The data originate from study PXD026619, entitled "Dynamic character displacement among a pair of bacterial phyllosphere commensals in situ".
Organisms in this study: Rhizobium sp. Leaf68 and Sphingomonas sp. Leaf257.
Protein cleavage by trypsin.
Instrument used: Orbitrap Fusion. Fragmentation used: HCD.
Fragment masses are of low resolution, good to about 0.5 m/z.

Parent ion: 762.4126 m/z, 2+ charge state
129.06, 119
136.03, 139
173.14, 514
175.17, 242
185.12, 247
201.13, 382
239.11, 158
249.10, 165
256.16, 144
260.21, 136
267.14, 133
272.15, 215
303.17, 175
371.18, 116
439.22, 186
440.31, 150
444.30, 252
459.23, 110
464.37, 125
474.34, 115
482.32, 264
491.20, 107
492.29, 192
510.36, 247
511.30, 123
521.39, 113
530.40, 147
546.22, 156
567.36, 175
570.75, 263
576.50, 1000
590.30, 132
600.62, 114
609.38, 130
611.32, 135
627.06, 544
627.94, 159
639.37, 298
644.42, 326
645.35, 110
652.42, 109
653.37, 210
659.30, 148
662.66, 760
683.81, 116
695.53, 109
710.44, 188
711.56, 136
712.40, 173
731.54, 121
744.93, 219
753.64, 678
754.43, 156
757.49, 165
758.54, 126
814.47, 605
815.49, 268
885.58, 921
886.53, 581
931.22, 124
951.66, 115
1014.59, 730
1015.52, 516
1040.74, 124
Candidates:
* TVATHEAGLAEGLVR	firm, 99%
Modified residues: none
Theoretical neutral mass: 1522.8104 Da
Precursor error: +0.2 ppm
Bonds covered: 11 of 14
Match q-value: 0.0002
Precursor neutral mass: 1522.811 Da
Assignments: y11^2+ 576.50 | y9 885.58 | y13^2+ 662.66 | y10 1014.59 | p-18^2+ 753.64 | y8 814.47 | y9 isotope 886.53 | y12^2+ 627.06 | y10 isotope 1015.52 | a2 173.14 | b2 201.13 | y6 644.42 | b6 639.37 | y8 isotope 815.49 | a5 482.32 | y4 444.30 | b5 510.36 | y1 175.17 | b3 272.15 | b5-18 492.29 | b7 710.44 | y7 757.49 | a6 611.32 | b10 951.66 | y6 isotope 645.35